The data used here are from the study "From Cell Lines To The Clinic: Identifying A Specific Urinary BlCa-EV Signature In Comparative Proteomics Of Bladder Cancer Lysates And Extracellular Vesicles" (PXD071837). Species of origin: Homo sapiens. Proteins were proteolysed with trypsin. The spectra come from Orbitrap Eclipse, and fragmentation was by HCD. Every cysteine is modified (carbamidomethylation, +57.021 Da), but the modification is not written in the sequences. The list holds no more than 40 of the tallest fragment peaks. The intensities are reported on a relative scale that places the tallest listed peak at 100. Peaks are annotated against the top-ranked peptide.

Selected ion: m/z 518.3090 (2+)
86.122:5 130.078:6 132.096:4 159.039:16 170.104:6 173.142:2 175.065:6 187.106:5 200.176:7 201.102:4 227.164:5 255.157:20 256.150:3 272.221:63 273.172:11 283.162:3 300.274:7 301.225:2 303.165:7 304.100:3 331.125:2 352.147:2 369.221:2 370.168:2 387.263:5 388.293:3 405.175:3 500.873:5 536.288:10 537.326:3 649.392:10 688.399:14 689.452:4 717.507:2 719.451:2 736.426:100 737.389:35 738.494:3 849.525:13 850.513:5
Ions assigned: y5 at 649.392; y6 +S at 736.426; y7 +L at 849.525; b2 +SV at 187.106; b4-H2O at 369.221
First choice: SVLSEKFIL
Estimated confidence: fair, 75%
Runners-up: none